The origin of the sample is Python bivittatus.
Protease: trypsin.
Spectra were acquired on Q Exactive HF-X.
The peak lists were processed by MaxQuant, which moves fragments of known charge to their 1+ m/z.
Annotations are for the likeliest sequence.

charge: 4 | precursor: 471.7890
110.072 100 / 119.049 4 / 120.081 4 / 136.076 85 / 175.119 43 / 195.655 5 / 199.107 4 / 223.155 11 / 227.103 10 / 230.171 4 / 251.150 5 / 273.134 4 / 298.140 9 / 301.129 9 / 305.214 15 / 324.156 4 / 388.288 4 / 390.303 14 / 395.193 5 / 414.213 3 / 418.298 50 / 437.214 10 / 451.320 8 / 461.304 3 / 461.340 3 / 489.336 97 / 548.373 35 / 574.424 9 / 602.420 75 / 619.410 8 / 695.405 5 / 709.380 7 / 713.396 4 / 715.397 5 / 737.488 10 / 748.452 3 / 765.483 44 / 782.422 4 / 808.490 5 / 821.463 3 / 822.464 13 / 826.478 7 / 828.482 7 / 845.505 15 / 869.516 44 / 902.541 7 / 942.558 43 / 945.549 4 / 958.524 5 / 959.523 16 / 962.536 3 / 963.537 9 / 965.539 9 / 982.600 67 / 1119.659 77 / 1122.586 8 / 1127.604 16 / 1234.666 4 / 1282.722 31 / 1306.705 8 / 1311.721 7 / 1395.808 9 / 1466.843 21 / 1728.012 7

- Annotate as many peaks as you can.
  * 110.072 = immonium H
* 120.081 = immonium F
* 136.076 = immonium Y
* 175.119 = y1
* 223.155 = internal HI-CO
* 251.150 = internal HI
* 273.134 = internal YH-CO
* 301.129 = internal YH
* 305.214 = whole tag
* 390.303 = a1
* 414.213 = internal LYH
* 418.298 = b1
* 437.214 = y3
* 461.340 = a2
* 489.336 = b2
* 574.424 = a3
* 602.420 = b3
* 695.405 = internal K[TMTpro]FD
* 737.488 = a4
* 765.483 = b4
* 808.490 = internal IK[TMTpro]FD
* 869.516 = y4
* 902.541 = b5
* 982.600 = y5
* 1119.659 = y6
* 1282.722 = y7
* 1395.808 = y8
* 1466.843 = y9

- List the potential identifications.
  [TMTpro]-IALYHIK[TMTpro]FDR [0.99]

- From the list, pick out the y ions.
  y1, y3, y4, y5, y6, y7, y8 and y9.

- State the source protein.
  Cytochrome c oxidase subunit 4 (LOC103060447, A0A9F2KVP4), residues 80 to 89.

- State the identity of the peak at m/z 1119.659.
  The signal at m/z 1119.659 corresponds to y6, namely the last 6 residues (HIKFDR), charge 1+.

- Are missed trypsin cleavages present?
  1 in total, after K7.